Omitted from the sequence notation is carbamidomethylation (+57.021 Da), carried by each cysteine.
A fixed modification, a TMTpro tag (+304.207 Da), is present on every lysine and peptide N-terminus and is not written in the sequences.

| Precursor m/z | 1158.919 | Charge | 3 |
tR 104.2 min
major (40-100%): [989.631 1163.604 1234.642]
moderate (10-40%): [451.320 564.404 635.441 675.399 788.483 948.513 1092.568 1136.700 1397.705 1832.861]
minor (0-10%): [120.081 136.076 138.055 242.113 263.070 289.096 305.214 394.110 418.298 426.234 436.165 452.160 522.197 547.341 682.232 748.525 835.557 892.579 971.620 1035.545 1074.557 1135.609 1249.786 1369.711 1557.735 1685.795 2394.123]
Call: IEQLCSGAAYCQFMDM(+15.99)LFPGSIALK, probability 60%; IEQLCSGAAYCQFM(+15.99)DMLFPGSIALK, probability 35%
The peaks do not settle the modification site.
Precursor neutral mass: 3473.735 Da
What each peak is for the leading candidate: 989.631 -> y7 | 1234.642 -> b9 | 1163.604 -> b8 | 1397.705 -> b10 | 635.441 -> y3 | 451.320 -> y1 | 788.483 -> b4 | 1136.700 -> y8 | 1832.861 -> b13 | 564.404 -> y2 | 948.513 -> b5 | 1092.568 -> b7 | 675.399 -> b3 | 1035.545 -> b6 | 1074.557 -> b7-H2O | 418.298 -> b1 | 1557.735 -> b11 | 748.525 -> y4 | 289.096 -> int(CQ) | 892.579 -> y6 | 1685.795 -> b12 | 547.341 -> b2 | 835.557 -> y5 | 263.070 -> int(DM(+15.99)) | 394.110 -> int(MDM(+15.99)) | 971.620 -> y7-H2O | 136.076 -> imm(Y) | 436.165 -> int(CQF) | 426.234 -> int(PGSIA) | 1369.711 -> a10 | 242.113 -> int(PGS) | 1249.786 -> y9 | 452.160 -> int(YCQ) | 1135.609 -> a8 | 305.214 -> whole tag | 120.081 -> imm(F)

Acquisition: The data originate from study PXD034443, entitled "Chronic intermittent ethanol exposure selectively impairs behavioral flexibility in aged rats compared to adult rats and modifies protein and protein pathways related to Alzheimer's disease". Sample: Rattus norvegicus. Sample conditions: material: hippocampus; time: aged (70 weeks old at start); tmt mix: ethanol gavage and water gavage rats; fraction: 16. Protease for the digest: trypsin. Instrument: Q Exactive HF.